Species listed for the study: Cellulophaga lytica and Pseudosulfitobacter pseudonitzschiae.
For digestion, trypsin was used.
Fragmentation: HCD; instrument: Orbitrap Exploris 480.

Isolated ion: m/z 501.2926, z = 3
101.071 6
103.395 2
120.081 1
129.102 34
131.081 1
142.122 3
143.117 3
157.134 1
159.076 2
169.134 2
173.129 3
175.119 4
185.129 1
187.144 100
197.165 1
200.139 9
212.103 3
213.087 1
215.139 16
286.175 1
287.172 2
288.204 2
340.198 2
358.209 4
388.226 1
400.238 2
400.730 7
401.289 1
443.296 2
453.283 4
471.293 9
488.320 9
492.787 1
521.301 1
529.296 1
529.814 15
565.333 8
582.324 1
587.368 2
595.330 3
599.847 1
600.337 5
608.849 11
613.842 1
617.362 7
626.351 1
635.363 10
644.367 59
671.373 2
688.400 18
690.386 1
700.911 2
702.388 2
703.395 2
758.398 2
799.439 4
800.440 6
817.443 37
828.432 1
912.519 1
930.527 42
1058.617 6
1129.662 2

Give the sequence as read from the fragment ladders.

Precursor at m/z 501.2926 and 3+, hence neutral mass 1500.856 Da.

y series, C-terminal end first, starting from the mass of water plus a proton (19.018):
y1 175.119: +156.101 = R
y2 288.204: +113.085 = L/I
y3 401.289: +113.085 = L/I
y4 488.320: +87.031 = S
y5 617.362: +129.042 = E
y6 688.400: +71.038 = A
y7 817.443: +129.043 = E
y8 930.527: +113.084 = L/I
y9 1058.617: +128.090 = K
y10 1129.662: +71.045 = A
The whole peptide (MH+) lies 372.20 above the last y ion, matching a gap, left open

Starting from a proton (1.007), the b series reads from the N-terminus:
b2 215.139: +214.132 = tentatively L/I + T, order unknown
b3 286.175: +71.036 = A

b 286.175 plus y 1129.662 differs from the neutral mass plus two protons by 87.03 = S

What the steps support is <gap 214.132>ASAKLEAESLLR; they leave the rest open. L stands for leucine or isoleucine, which have the same mass.

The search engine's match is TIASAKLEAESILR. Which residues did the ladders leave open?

The gap of 214.132 is TI, calculated 214.132.
Calculated mass 1500.851 Da; observed 1500.856 Da.

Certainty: 99%
Peak assignments: 187.144 -> a2, 644.367 -> y12++, 930.527 -> y8, 817.443 -> y7, 688.400 -> y6, 215.139 -> b2, 529.814 -> y9++, 608.849 -> y11++, 635.363 -> y12-H2O++, 200.139 -> int. AK, 488.320 -> y4, 471.293 -> y4-NH3, 565.333 -> y10++, 617.362 -> y5, 1058.617 -> y9, 600.337 -> y5-NH3, 175.119 -> y1, 799.439 -> y7-H2O, 358.209 -> int. ASAK, 700.911 -> y13++, 287.172 -> int. SAK, 288.204 -> y2, 1129.662 -> y10, 671.373 -> y6-NH3, 159.076 -> int. AS, 521.301 -> y9-NH3++, 131.081 -> int. AS-CO, 157.134 -> int. IA-CO, 401.289 -> y3, 286.175 -> b3, 185.129 -> int. IA, 599.847 -> y11-H2O++, 912.519 -> y8-H2O